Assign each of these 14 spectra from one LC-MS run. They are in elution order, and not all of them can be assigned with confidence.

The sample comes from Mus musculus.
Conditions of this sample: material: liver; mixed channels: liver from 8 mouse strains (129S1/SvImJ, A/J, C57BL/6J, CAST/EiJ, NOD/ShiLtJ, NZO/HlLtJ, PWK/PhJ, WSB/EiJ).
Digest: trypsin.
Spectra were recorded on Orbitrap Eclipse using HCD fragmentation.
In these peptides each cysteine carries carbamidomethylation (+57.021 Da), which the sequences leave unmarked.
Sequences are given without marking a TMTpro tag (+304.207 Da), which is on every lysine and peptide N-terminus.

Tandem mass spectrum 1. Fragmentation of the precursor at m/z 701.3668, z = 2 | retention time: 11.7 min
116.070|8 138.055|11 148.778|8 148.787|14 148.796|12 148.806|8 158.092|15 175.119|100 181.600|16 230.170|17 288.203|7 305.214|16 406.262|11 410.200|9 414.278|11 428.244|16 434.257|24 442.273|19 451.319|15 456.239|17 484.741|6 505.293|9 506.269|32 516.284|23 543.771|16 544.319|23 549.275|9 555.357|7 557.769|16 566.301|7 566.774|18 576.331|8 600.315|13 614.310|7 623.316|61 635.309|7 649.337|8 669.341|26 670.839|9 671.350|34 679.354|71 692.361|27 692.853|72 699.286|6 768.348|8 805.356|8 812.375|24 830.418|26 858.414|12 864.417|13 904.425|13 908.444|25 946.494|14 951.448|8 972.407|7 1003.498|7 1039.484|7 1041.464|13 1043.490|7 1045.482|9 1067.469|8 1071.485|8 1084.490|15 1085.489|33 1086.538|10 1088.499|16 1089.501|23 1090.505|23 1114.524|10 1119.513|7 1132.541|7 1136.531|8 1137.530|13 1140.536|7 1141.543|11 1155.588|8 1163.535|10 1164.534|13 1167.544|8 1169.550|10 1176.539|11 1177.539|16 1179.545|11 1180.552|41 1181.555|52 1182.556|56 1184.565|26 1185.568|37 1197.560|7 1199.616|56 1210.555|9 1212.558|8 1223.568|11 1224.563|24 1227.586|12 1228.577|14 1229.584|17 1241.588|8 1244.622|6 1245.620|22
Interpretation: EATTEQQLR, carrying a sodium ion in place of a proton (+21.982 Da) at an undetermined site
Estimated probability: 0.90
Organism: Mus musculus
Peak identities: 175.119 y1 | 692.853 precursor-NH3^2 | 692.361 precursor-H2O^2 | 830.418 a5 | 434.257 b1 | 544.319 y4 | 305.214 intact tag | 158.092 y1-NH3 | 858.414 b5 | 406.262 a1 | 1086.538 a7 | 1114.524 b7 | 505.293 b2 | 951.448 y8-NH3 | 288.203 y2 | 484.741 y8^2

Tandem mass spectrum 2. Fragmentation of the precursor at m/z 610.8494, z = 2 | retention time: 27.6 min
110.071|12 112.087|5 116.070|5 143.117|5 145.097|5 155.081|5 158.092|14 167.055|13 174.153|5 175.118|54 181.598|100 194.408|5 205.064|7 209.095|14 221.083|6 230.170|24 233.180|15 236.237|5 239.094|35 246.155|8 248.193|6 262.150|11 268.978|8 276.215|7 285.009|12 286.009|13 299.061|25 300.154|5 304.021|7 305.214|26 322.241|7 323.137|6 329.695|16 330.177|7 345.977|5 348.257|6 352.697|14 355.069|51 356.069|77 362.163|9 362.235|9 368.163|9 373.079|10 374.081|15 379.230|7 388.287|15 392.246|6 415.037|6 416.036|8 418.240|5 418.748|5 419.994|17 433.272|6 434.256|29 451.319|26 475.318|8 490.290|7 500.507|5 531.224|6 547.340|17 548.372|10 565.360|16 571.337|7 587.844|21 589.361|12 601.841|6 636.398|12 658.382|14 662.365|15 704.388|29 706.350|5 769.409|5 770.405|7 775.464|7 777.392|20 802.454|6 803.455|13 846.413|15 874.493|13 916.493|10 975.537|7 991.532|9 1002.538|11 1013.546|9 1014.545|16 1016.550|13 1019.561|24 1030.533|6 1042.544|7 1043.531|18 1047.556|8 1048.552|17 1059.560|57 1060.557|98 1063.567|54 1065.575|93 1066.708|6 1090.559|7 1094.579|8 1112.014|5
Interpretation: GLNS(fo)VATAR
Estimated probability: 0.40
Peak identities: 175.118 y1 | 704.388 b4 | 305.214 intact tag | 158.092 y1-NH3 | 874.493 b6 | 803.455 b5 | 589.361 b3 | 362.235 b1 | 475.318 b2 | 246.155 y2 | 775.464 a5 | 975.537 b7 | 330.177 y3-NH3 | 601.841 precursor-H2O^2 | 418.240 y4 | 112.087 immonium R-NH3

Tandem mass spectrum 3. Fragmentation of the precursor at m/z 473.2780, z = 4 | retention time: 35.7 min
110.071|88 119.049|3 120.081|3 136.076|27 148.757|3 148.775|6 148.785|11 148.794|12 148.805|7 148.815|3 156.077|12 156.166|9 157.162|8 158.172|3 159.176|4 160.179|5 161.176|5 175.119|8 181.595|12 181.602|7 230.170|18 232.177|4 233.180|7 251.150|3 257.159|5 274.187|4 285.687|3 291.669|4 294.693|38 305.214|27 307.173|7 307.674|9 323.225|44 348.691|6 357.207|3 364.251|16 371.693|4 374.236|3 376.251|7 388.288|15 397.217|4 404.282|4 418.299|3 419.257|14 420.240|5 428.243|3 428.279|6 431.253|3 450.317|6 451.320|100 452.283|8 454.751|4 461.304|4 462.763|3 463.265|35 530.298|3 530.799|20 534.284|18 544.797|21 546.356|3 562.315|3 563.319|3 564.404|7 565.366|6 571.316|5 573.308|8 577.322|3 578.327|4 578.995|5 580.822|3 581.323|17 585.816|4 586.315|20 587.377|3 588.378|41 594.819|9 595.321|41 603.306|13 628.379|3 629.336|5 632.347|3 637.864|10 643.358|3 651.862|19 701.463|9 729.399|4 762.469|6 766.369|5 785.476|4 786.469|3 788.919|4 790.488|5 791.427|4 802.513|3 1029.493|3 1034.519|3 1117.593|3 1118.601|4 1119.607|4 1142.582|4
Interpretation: no reliable match

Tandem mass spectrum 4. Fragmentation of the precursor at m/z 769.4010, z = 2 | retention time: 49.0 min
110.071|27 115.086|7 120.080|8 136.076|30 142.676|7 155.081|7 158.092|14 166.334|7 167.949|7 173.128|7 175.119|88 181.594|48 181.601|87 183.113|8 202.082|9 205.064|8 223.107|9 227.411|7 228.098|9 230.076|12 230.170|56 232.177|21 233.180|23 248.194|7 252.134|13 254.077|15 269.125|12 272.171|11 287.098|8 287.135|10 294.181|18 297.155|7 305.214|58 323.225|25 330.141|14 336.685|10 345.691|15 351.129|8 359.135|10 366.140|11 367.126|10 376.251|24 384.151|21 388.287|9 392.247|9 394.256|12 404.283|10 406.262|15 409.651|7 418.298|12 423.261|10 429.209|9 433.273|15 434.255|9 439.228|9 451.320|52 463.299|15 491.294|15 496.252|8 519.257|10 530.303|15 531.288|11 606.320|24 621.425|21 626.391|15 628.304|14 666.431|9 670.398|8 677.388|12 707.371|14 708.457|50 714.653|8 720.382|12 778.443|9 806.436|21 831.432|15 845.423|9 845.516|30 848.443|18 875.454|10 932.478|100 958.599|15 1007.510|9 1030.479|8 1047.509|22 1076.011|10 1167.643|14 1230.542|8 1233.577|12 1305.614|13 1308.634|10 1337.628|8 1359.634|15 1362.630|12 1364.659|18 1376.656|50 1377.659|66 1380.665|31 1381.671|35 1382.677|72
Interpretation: WDTVSNQVQ(deam)R
Estimated probability: 0.95
Precursor mass error: +1.1 ppm
Intensity explained: 25%
Bonds covered: 6 of 9
Organism: Mus musculus
Order not shown by the fragments: S5-N6, Q7-Q9
Peak identities: 932.478 y8 | 175.119 y1 | 305.214 intact tag | 606.320 b2 | 1047.509 y9 | 806.436 b4 | 491.294 b1 | 463.299 a1 | 831.432 y7 | 158.092 y1-NH3 | 707.371 b3 | 628.304 y5-NH3 | 330.141 SNQ internal | 531.288 y4 | 287.135 y2-NH3 | 875.454 b5-H2O | 429.209 VSNQ internal | 778.443 a4 | 1007.510 b6 | 1030.479 y9-NH3

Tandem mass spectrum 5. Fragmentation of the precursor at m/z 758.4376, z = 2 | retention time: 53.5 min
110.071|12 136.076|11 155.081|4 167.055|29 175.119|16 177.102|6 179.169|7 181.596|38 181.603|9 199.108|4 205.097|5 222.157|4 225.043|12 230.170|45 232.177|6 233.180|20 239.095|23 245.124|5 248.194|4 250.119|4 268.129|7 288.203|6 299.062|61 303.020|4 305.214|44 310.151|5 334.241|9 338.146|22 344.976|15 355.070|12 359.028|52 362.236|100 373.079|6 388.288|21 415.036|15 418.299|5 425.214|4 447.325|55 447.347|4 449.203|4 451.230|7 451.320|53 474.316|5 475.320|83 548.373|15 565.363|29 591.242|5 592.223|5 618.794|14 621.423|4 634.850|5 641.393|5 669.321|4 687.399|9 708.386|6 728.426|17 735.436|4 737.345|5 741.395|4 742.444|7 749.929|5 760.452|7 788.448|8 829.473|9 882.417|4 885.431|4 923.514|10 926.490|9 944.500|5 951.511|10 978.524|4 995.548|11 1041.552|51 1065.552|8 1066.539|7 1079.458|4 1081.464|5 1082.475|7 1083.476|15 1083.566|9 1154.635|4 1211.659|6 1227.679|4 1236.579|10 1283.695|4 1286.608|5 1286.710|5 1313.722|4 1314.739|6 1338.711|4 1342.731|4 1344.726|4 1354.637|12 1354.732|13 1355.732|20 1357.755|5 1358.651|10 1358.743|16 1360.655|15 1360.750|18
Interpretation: GLPS(fo)TYNK
Estimated probability: 0.85
Precursor mass error: +1.1 ppm
Intensity explained: 40%
Bonds covered: 7 of 7
Organism: Mus musculus
Order not shown by the fragments: none
Peak identities: 362.236 b1 | 475.320 b2 | 447.325 a2 | 451.320 y1 | 1041.552 y6 | 305.214 intact tag | 565.363 y2 | 728.426 y3 | 136.076 immonium Y | 923.514 a6 | 951.511 b6 | 334.241 a1 | 829.473 y4 | 926.490 y5-H2O | 687.399 b4 | 788.448 b5 | 1065.552 b7 | 760.452 a5 | 749.929 precursor-NH3^2 | 944.500 y5 | 591.242 PS(fo)TYN internal | 1154.635 y7

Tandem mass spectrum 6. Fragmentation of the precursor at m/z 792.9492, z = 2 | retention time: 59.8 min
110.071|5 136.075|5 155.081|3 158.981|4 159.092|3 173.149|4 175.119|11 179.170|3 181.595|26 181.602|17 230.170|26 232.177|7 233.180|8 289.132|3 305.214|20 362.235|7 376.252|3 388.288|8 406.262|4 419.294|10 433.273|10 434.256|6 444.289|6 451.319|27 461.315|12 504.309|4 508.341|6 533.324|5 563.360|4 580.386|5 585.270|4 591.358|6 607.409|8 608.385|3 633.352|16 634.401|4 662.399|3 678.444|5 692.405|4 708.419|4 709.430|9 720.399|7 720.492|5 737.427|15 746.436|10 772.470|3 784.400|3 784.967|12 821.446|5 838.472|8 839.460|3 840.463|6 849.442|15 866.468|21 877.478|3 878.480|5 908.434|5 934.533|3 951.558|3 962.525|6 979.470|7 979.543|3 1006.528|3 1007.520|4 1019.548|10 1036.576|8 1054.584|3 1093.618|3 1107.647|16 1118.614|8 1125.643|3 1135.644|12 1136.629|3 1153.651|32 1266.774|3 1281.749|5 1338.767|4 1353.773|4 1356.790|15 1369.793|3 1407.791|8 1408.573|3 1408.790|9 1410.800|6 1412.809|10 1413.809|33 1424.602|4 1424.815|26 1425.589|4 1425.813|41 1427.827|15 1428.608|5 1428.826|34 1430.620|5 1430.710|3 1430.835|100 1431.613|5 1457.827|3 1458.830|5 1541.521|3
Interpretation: GAAELMQ(deam)QK
Estimated probability: 0.75
Next best: GAAELMQQ(deam)K [0.15]
Organism: Mus musculus
Peak identities for the leading candidate: 451.319 y1 | 305.214 intact tag | 633.352 b4 | 433.273 b2 | 746.436 b5 | 362.235 b1 | 821.446 y4-H2O | 504.309 b3 | 708.419 y3 | 1006.528 b7 | 877.478 b6 | 839.460 y4

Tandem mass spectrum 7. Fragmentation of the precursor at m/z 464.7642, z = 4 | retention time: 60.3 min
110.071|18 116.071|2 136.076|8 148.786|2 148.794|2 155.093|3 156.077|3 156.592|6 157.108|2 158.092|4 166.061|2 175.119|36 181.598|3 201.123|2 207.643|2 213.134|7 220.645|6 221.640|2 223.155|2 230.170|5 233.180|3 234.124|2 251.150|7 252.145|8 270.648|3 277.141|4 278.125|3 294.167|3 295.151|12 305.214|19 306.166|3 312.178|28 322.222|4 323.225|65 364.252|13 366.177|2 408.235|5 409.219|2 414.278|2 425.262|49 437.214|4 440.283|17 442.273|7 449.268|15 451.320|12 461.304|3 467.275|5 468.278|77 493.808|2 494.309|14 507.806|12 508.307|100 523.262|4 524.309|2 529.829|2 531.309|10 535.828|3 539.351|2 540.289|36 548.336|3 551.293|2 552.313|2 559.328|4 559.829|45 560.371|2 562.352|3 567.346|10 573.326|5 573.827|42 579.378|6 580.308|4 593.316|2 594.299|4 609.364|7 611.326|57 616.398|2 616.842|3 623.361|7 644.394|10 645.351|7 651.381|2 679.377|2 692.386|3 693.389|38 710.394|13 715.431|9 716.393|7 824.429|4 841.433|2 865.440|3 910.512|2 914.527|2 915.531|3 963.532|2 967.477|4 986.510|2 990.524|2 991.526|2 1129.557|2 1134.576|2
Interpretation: MM(ox)KDLEGLHR with an M+2 precursor
Estimated probability: 0.50
Next best: M(ox)MKDLEGLHR with an M+2 precursor [0.40]
Organism: Mus musculus
Peak identities for the leading candidate: 611.326 y5 | 425.262 y3 | 175.119 y1 | 312.178 y2 | 305.214 intact tag | 110.071 immonium H | 295.151 y2-NH3 | 213.134 y3^2 | 156.592 y2^2 | 408.235 y3-NH3 | 158.092 y1-NH3 | 594.299 y5-NH3 | 437.214 EGLH internal | 294.167 y2-H2O | 306.166 y5^2 | 593.316 y5-H2O | 157.108 y1-H2O

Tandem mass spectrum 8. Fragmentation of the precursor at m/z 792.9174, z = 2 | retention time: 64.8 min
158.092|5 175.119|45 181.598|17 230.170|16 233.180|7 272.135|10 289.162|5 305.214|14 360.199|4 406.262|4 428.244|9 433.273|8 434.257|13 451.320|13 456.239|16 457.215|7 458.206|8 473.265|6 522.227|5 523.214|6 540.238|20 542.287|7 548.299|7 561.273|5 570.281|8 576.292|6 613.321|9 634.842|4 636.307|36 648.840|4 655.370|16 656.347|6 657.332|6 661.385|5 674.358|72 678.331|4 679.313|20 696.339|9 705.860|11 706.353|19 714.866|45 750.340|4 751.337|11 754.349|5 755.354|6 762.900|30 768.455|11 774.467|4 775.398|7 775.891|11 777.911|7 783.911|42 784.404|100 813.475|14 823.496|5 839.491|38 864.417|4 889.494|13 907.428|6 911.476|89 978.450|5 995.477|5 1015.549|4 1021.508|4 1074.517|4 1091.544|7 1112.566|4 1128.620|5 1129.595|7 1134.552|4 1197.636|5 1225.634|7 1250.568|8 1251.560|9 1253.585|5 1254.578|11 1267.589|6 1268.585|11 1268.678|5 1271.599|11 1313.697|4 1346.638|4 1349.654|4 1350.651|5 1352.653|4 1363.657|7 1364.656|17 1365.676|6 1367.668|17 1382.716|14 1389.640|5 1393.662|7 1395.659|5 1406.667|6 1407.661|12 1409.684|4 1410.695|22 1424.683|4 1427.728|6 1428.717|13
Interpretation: ENIIDLSNANR, carrying a sodium ion in place of a proton (+21.982 Da) at an undetermined site
Estimated probability: 0.90
Peak identities: 784.404 precursor-NH3^2 | 911.476 b5 | 674.358 y6 | 175.119 y1 | 783.911 precursor-H2O^2 | 456.239 b1 | 655.370 a3 | 305.214 intact tag | 272.135 y2-NH3 | 428.244 a1 | 570.281 b2 | 542.287 a2 | 1129.595 y10 | 457.215 y4-NH3 | 1225.634 b8 | 657.332 y6-NH3 | 656.347 y6-H2O | 158.092 y1-NH3 | 1197.636 a8 | 561.273 y5 | 289.162 y2 | 1112.566 y10-NH3 | 360.199 y3 | 1015.549 y9

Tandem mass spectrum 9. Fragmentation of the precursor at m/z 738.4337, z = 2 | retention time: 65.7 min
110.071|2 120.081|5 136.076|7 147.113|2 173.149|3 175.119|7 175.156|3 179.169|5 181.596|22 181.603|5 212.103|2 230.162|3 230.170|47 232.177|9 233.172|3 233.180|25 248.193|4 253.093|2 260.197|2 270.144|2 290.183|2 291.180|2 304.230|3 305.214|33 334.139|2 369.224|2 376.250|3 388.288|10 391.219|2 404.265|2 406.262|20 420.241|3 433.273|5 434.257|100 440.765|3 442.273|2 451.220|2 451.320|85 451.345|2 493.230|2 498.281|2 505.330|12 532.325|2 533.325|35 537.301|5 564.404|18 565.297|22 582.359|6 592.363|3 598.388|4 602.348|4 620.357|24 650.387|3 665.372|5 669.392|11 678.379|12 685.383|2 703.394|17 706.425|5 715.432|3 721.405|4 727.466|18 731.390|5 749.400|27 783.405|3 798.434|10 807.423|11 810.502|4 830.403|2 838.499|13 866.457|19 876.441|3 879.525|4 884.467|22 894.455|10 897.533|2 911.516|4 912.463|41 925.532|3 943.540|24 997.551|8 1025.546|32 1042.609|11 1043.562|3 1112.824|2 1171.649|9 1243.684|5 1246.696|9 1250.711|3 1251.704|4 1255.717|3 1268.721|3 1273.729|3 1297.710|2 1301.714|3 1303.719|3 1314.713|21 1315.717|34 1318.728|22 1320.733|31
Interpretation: EVST(fo)YIK
Estimated probability: 0.90
Precursor mass error: +0.0 ppm
Intensity explained: 52%
Bonds covered: 6 of 6
Organism: Mus musculus
Order not shown by the fragments: none
Peak identities: 434.257 b1 | 451.320 y1 | 912.463 b5 | 533.325 b2 | 305.214 intact tag | 1025.546 b6 | 749.400 b4 | 943.540 y5 | 620.357 b3 | 884.467 a5 | 406.262 a1 | 564.404 y2 | 727.466 y3 | 838.499 y4-H2O | 505.330 a2 | 1042.609 y6 | 894.455 b5-H2O | 997.551 a6 | 136.076 immonium Y | 731.390 b4-H2O | 602.348 b3-H2O | 721.405 a4 | 592.363 a3 | 420.241 y4-NH3^2 | 925.532 y5-H2O | 493.230 ST(fo)YI internal

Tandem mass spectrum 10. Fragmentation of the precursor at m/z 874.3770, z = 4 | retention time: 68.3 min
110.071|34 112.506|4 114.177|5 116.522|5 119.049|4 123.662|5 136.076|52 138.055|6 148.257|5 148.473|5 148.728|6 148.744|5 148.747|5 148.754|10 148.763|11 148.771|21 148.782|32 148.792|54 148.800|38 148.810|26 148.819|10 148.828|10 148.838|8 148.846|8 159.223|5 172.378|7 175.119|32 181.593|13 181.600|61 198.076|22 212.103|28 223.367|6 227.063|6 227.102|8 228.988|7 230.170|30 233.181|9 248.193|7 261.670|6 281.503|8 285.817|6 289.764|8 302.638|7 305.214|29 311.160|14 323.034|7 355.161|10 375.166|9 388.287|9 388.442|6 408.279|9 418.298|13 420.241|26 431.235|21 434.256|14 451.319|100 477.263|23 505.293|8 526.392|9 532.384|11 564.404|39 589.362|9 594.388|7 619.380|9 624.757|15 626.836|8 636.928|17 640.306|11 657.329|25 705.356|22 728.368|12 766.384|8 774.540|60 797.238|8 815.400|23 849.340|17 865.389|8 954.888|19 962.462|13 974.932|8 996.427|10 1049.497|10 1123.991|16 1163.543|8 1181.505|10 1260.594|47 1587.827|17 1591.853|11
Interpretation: no peptide assigned

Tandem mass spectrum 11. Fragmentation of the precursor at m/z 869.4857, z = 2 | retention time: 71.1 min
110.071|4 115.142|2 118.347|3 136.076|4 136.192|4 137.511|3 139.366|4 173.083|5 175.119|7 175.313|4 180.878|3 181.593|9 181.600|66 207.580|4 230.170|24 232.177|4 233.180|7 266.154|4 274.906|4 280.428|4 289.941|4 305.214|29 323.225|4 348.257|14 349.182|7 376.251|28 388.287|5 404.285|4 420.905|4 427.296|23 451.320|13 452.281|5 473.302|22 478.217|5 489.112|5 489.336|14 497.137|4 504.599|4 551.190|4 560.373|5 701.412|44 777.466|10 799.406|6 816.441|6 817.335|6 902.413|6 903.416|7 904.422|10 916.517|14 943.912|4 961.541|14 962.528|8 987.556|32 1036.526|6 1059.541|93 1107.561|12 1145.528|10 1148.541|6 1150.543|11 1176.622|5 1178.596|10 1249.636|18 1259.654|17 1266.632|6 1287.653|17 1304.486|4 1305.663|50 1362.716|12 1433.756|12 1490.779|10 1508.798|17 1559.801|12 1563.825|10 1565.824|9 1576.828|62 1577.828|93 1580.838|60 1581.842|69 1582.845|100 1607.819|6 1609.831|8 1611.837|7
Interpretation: ALAAAGYDVEK + a sodium ion in place of a proton (+21.982 Da) (site open)
Estimated probability: 0.90
Peak identities: 701.412 y3 | 305.214 intact tag | 376.251 b1 | 1249.636 y9 | 1259.654 a10 | 1287.653 b10 | 348.257 a1 | 489.336 b2 | 451.320 y1 | 1107.561 y7 | 1362.716 y10 | 1178.596 y8 | 816.441 y4 | 799.406 y4-NH3 | 1036.526 y6 | 560.373 b3 | 136.076 immonium Y

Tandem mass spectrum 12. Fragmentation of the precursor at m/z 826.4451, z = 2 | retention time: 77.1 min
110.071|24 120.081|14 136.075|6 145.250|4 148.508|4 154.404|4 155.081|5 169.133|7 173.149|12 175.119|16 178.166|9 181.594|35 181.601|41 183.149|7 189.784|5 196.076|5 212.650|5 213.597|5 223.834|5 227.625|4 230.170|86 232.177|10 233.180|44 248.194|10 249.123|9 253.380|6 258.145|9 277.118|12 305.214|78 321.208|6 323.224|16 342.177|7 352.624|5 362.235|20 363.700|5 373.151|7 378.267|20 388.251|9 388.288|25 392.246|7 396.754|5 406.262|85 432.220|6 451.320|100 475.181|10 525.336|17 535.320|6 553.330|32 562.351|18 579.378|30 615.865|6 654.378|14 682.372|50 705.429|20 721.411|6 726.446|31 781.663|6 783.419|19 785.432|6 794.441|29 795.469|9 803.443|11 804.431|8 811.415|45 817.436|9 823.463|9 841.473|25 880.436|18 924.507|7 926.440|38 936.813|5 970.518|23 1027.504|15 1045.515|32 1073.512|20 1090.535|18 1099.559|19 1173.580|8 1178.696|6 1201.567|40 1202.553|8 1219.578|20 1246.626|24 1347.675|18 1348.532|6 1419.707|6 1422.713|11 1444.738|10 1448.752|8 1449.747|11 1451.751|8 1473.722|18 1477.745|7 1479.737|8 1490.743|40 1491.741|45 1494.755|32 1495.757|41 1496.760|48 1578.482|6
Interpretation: TFEES(fo)FQK
Estimated probability: 0.90
Precursor mass error: +0.4 ppm
Intensity explained: 44%
Bonds covered: 7 of 7
Organism: Mus musculus
Order not shown by the fragments: none
Peak identities: 451.320 y1 | 406.262 b1 | 305.214 intact tag | 682.372 b3 | 811.415 b4 | 1201.567 b7 | 926.440 b5 | 1045.515 a6 | 553.330 b2 | 726.446 y3 | 579.378 y2 | 841.473 y4 | 1246.626 y7 | 970.518 y5 | 1073.512 b6 | 378.267 a1 | 1099.559 y6 | 783.419 a4 | 562.351 y2-NH3 | 525.336 a2 | 654.378 a3 | 120.081 immonium F | 823.463 y4-H2O | 817.436 precursor-H2O^2 | 1173.580 a7 | 535.320 b2-H2O

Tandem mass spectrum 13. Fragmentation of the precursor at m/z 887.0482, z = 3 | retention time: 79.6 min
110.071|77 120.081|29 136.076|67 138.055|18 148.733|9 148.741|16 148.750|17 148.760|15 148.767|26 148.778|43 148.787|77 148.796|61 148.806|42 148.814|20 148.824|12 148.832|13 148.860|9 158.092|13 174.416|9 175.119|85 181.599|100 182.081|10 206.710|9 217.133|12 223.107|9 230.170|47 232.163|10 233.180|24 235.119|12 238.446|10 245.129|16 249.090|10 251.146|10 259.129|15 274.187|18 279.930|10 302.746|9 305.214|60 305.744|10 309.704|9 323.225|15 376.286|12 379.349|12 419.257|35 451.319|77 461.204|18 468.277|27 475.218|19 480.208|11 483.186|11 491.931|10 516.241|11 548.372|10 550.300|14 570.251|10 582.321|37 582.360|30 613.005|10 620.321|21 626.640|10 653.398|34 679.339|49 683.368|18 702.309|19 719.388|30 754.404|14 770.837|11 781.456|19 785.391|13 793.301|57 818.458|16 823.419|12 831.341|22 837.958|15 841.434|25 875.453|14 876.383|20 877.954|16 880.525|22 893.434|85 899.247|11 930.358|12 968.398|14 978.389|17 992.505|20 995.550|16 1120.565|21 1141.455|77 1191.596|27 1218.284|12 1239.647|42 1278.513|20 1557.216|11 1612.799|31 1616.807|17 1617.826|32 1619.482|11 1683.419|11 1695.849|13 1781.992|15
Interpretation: YNTASYFDDHPNHPFTDEY plus a sodium ion in place of a proton (+21.982 Da), site not determined
Estimated probability: 0.90
Organism: Mus musculus
Peak identities: 1141.455 y9 | 110.071 immonium H | 136.076 immonium Y | 305.214 intact tag | 793.301 y6 | 582.321 b2 | 120.081 immonium F | 468.277 b1 | 841.434 b5 | 1278.513 y10 | 683.368 b3 | 754.404 b4 | 823.419 b5-H2O | 930.358 y7 | 182.081 y1

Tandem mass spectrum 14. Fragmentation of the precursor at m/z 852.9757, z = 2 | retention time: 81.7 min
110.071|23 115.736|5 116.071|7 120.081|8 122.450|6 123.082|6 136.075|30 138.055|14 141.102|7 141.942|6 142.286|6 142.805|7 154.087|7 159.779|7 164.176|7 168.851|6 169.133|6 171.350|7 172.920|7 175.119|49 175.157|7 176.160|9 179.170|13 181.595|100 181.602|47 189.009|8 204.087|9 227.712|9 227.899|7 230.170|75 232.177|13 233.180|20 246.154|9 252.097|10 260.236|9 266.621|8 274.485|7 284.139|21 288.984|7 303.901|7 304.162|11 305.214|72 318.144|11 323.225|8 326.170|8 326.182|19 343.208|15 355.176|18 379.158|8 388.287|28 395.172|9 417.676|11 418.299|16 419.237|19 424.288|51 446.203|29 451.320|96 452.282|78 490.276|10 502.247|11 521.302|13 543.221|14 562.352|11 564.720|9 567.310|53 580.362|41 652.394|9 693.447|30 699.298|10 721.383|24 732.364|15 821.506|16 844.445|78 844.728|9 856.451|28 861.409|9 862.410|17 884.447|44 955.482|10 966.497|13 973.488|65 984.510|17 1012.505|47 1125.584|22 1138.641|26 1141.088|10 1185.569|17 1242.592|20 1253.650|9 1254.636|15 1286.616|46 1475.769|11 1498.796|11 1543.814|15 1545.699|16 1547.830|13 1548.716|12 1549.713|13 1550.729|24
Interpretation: FS(fo)PGYQIEK
Estimated probability: 0.90
Precursor mass error: -0.7 ppm
Intensity explained: 38%
Bonds covered: 8 of 8
Order not shown by the fragments: none
Peak identities: 451.320 y1 | 452.282 b1 | 305.214 intact tag | 567.310 b2 | 424.288 a1 | 1012.505 b6 | 884.447 b5 | 580.362 y2 | 693.447 y3 | 136.075 immonium Y | 446.203 PGYQ internal | 856.451 a5 | 1138.641 y7 | 721.383 b4 | 1125.584 b7 | 984.510 a6 | 821.506 y4 | 1254.636 b8 | 521.302 y6^2 | 562.352 y2-H2O | 318.144 PGY internal | 120.081 immonium F